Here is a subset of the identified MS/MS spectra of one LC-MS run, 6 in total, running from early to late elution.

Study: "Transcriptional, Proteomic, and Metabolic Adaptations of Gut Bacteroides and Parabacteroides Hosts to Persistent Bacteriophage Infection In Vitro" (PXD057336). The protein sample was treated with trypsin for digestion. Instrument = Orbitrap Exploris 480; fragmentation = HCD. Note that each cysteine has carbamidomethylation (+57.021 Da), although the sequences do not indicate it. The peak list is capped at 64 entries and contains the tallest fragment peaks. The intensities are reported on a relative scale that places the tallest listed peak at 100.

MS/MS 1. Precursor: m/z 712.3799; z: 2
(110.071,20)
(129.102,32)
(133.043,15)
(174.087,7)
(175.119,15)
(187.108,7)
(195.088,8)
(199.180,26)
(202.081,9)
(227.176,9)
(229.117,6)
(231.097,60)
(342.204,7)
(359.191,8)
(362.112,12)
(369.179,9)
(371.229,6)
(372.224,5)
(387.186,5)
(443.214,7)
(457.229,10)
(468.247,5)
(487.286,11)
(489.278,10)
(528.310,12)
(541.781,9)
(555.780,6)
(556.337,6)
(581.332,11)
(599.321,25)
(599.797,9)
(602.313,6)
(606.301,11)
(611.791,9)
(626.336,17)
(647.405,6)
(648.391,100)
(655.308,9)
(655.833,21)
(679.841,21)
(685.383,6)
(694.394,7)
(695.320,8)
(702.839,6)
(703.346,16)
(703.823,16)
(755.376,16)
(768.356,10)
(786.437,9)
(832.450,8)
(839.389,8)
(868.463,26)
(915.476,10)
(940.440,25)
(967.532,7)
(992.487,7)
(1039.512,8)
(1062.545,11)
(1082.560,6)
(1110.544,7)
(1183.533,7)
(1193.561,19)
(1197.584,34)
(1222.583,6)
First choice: IIDDVLEHGKER
Certainty: 0.99
Assignments:
- 110.071: H immonium
- 175.119: y(1)
- 199.180: a(2)
- 227.176: b(2)
- 342.204: b(3)
- 443.214: internal IDDV
- 457.229: b(4)
- 468.247: b(8)++
- 489.278: y(4)
- 541.781: y(9)++
- 626.336: y(5)
- 655.833: y(11)++
- 755.376: y(6)
- 868.463: y(7)
- 967.532: y(8)
- 1082.560: y(9)
- 1197.584: y(10)
Looks chimeric with: NSCFEALDKKPD, charge 2, m/z 712.33; its peaks: b(2) 202.081, y(2) 231.097, y(3) 359.191, b(3) 362.112, y(4) 487.286, y(5) 602.313, y(7) 786.437, y(8) 915.476, y(9) 1062.545, b(10) 1193.561, y(10) 1222.583

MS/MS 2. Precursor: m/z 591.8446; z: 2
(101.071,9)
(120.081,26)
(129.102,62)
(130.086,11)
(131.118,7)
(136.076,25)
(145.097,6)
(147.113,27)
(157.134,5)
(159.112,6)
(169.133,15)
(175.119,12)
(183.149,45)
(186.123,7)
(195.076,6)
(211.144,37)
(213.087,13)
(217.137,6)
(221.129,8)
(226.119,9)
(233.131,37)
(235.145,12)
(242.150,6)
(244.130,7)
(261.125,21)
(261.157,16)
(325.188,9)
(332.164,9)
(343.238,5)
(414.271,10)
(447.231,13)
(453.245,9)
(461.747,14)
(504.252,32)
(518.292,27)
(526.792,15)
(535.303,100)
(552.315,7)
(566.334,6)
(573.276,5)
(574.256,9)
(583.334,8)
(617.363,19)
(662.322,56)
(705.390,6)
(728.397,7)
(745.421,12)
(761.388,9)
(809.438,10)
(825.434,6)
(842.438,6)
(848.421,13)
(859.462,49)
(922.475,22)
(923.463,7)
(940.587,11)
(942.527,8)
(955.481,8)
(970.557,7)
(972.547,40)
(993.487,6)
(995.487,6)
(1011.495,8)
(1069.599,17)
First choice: LPLNQVGSLNK
Certainty: 0.99
Assignments:
- 101.071: Q immonium
- 129.102: y(1)-H2O
- 130.086: y(1)-NH3
- 147.113: y(1)
- 183.149: a(2)
- 211.144: b(2)
- 244.130: y(2)-NH3
- 261.157: y(2)
- 325.188: internal PLN
- 453.245: internal PLNQ
- 518.292: y(5)
- 526.792: y(10)-NH3++
- 535.303: y(10)++
- 552.315: internal PLNQV
- 566.334: b(5)
- 583.334: precursor-NH3++
- 617.363: y(6)
- 705.390: b(7)-NH3
- 728.397: y(7)-NH3
- 745.421: y(7)
- 842.438: y(8)-NH3
- 859.462: y(8)
- 972.547: y(9)
- 1069.599: y(10)
Looks chimeric with: M[+15.9949]LAGKPYFSVASGGGTGR, charge 3, m/z 591.30; its peaks: y(1) 175.119, b(2) 261.125, b(3) 332.164, y(5) 447.231, y(6) 504.252, y(8) 662.322, y(9) 761.388, y(10) 848.421, y(11) 995.487, b(9) 1011.495

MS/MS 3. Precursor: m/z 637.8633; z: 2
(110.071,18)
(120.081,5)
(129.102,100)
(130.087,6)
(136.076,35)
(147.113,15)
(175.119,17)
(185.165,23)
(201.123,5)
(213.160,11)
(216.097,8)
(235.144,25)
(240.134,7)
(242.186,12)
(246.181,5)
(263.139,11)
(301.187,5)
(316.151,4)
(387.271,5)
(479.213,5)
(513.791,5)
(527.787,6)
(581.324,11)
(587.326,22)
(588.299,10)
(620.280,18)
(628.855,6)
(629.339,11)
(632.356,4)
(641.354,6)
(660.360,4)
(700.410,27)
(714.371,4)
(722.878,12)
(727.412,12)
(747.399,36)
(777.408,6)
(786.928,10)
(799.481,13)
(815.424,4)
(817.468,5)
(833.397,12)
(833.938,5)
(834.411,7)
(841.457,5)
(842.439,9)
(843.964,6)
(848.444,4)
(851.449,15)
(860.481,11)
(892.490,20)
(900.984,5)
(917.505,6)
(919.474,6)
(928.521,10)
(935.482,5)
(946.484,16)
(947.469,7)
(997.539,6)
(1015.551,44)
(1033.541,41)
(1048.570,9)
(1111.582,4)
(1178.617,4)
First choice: LKSELEDLSLK
Certainty: 0.90
Assignments:
- 129.102: y(1)-H2O
- 130.087: y(1)-NH3
- 147.113: y(1)
- 242.186: b(2)
- 581.324: y(10)++
- 628.855: precursor-H2O++
- 815.424: b(7)
- 817.468: y(7)
- 1033.541: y(9)
- 1111.582: b(10)-NH3

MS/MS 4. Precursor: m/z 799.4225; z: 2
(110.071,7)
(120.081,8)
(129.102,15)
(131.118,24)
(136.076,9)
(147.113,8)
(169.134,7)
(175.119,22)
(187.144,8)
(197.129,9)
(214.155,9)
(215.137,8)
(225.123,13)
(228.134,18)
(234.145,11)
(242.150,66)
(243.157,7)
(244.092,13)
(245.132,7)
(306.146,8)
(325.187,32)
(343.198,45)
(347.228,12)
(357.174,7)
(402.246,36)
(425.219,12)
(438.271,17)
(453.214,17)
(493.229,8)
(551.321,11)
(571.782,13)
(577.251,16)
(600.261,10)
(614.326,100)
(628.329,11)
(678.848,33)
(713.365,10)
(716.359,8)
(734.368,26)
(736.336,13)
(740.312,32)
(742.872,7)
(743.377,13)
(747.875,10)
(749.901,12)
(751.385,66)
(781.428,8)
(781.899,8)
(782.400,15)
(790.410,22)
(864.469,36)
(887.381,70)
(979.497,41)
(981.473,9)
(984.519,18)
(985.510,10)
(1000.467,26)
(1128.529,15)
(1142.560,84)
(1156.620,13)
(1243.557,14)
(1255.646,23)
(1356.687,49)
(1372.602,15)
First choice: LQTIYDIHPDGAVR
Certainty: 0.99
Assignments:
- 110.071: H immonium
- 136.076: Y immonium
- 175.119: y(1)
- 187.144: internal TI-CO
- 197.129: internal TI-H2O
- 214.155: a(2)
- 215.137: internal TI
- 225.123: b(2)-NH3
- 242.150: b(2)
- 244.092: internal DGA
- 325.187: b(3)-H2O
- 343.198: b(3)
- 402.246: y(4)
- 438.271: b(4)-H2O
- 493.229: internal TIYD
- 571.782: y(10)++
- 614.326: y(6)
- 628.329: y(11)++
- 678.848: y(12)++
- 716.359: b(6)-H2O
- 734.368: b(6)
- 742.872: y(13)++
- 751.385: y(7)
- 790.410: precursor-H2O++
- 864.469: y(8)
- 979.497: y(9)
- 984.519: b(8)
- 1142.560: y(10)
- 1255.646: y(11)
- 1356.687: y(12)
Looks chimeric with: INEDQIFYCNQR, charge 2, m/z 800.36; its peaks: b(2) 228.134, b(3) 357.174, y(4) 577.251, b(5) 600.261, y(5) 740.312, y(6) 887.381, y(7) 1000.467, y(8) 1128.529, y(9) 1243.557, y(10) 1372.602

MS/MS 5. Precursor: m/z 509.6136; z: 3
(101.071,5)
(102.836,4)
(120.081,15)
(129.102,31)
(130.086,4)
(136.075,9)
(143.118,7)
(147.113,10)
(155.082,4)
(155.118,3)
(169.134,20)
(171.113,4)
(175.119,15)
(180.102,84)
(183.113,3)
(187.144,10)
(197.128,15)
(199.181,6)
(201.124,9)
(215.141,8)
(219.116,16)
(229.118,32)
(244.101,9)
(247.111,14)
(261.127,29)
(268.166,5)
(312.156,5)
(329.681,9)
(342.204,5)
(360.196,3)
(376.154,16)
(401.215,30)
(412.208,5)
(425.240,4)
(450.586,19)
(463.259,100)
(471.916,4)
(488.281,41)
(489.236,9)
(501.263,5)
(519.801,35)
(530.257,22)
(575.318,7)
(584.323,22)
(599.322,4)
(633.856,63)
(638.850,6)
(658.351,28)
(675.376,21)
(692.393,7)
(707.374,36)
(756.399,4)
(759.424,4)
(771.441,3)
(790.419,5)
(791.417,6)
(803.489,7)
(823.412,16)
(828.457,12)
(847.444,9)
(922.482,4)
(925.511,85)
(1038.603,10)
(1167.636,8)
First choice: IM[+15.9949]VELPGIKEPER
Certainty: 0.99
Assignments:
- 143.118: internal GI-CO
- 155.082: internal PG
- 171.113: internal GI
- 175.119: y(1)
- 197.128: b(2)-CH4SO
- 201.124: internal VE-CO
- 219.116: internal M[+15.9949]V-CO
- 229.118: internal VE
- 247.111: internal M[+15.9949]V
- 261.127: b(2)
- 268.166: internal LPG
- 329.681: y(5)++
- 342.204: internal VEL
- 360.196: b(3)
- 376.154: internal M[+15.9949]VE
- 401.215: y(3)
- 425.240: b(4)-CH4SO
- 463.259: y(8)++
- 471.916: y(12)+++
- 488.281: precursor-CH4SO+++
- 489.236: b(4)
- 519.801: y(9)++
- 530.257: y(4)
- 575.318: y(10)-H2O++
- 584.323: y(10)++
- 633.856: y(11)++
- 658.351: y(5)
- 675.376: y(12)-CH4SO++
- 692.393: b(7)-CH4SO
- 707.374: y(12)++
- 756.399: b(7)
- 771.441: y(6)
- 828.457: y(7)
- 925.511: y(8)
- 1038.603: y(9)
- 1167.636: y(10)

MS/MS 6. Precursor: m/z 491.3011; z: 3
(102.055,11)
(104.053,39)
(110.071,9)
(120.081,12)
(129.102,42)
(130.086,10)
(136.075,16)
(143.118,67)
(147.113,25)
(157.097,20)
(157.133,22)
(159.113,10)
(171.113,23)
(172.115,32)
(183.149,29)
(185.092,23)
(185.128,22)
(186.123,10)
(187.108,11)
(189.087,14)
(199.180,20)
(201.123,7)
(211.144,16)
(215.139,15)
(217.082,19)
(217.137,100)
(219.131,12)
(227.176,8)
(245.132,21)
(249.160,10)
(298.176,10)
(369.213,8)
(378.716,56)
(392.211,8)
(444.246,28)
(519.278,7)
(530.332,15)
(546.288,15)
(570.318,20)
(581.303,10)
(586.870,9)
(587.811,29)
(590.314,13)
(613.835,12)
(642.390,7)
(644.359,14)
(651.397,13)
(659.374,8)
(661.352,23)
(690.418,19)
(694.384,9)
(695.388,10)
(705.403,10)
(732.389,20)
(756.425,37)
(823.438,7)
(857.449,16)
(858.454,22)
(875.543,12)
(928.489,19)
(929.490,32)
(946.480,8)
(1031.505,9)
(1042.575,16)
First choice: GLEIALGKPAYVLK
Certainty: 0.90
Assignments:
- 102.055: E immonium
- 129.102: y(1)-H2O
- 130.086: y(1)-NH3
- 136.075: Y immonium
- 143.118: a(2)
- 147.113: y(1)
- 171.113: b(2)
- 530.332: y(10)++
- 586.870: y(11)++
- 642.390: y(12)-H2O++
- 651.397: y(12)++
- 690.418: y(6)
- 875.543: y(8)
Looks chimeric with: MISPLAYIHPEAK, charge 3, m/z 490.60; its peaks: b(2) 245.132, y(4) 444.246, y(5) 581.303, y(6) 694.384, y(7) 857.449, y(8) 928.489